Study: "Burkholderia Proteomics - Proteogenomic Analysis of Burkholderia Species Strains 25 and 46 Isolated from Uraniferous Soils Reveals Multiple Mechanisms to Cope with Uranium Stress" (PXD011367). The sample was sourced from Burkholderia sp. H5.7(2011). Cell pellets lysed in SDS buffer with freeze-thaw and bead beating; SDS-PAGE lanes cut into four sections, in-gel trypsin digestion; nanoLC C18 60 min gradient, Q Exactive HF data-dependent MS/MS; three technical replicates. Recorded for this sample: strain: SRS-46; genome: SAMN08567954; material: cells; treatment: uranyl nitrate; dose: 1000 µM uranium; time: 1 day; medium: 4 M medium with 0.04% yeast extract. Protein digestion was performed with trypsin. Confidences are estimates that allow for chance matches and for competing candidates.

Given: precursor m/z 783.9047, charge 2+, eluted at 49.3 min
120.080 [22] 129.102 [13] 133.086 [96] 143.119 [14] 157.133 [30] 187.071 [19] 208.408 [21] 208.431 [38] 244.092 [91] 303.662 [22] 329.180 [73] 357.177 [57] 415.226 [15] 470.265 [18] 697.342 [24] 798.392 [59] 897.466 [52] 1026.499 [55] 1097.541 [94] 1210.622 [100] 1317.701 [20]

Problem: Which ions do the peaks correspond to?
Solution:
697.342 → y7
798.392 → y8 +T
897.466 → y9 +V
1026.499 → y10 +E
1097.541 → y11 +A
1210.622 → y12 +L
187.071 → b2 +DA
244.092 → b3 +G
357.177 → b4 +I
470.265 → b5 +L
129.102 → y1-H2O
329.180 → a4
120.080 → immonium F

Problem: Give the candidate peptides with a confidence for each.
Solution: DAGILAEVTGTTSFGK, firm

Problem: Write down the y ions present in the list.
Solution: y7, y8, y9, y10, y11 and y12.

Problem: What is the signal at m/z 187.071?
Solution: It is b2 at m/z 187.071: the first 2 residues (DA), charge 1+.

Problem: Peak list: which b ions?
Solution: b2, b3, b4 and b5.